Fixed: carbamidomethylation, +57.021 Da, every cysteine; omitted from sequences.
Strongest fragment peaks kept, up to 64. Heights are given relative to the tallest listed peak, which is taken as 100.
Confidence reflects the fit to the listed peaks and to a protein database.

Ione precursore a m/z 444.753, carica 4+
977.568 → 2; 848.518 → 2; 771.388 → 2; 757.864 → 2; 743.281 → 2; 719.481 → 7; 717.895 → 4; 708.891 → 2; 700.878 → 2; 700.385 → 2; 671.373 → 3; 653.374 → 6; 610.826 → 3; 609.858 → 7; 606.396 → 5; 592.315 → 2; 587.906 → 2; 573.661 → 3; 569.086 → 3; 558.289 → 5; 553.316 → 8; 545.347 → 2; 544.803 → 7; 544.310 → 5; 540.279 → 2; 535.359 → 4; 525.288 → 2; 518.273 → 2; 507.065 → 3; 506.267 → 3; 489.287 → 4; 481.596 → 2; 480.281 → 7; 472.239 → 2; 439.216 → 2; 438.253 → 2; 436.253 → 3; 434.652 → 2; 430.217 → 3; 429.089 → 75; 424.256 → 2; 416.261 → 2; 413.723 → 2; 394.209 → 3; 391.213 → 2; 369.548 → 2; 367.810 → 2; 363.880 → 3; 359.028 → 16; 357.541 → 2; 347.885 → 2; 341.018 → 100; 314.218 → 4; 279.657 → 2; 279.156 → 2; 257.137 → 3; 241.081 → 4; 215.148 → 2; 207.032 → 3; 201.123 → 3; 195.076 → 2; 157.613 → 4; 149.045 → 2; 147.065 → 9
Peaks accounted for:
553.316,y9^2
480.281,y8-H2O^2
544.803,y9-NH3^2
719.481,y6
609.858,y10^2
653.374,y11^2
606.396,y5
558.289,b4
544.310,y9-H2O^2
489.287,y8^2
535.359,y4
314.218,a2
717.895,y12^2
671.373,b5
215.148,a1
708.891,y12-H2O^2
540.279,b4-H2O
977.568,y8
848.518,y7
391.213,b6-H2O^2
Putative peptide: K[+114.0429]VESLQEEIAFLKK
Probability correct: 0.99
Close rivals: none close
Modifications: a diglycine remnant of ubiquitin on K1; Intensity explained: 23%; Cleavages seen: 9 of 13; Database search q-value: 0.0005; Stretches of unproven order: K1-V2, F11-K14

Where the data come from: Origin (species): Homo sapiens. The study develops proteome birthdating, which barcodes proteins by their time of synthesis with NeuCode isotopic lysine labels, to measure turnover and the age distribution of ubiquitinated proteins in human cells. These two runs are vehicle (DMSO) treated replicates. Recorded for this sample: treatment: vehicle (DMSO). Digestion: trypsin. Mass spectrometer Orbitrap Fusion Lumos, fragmentation HCD.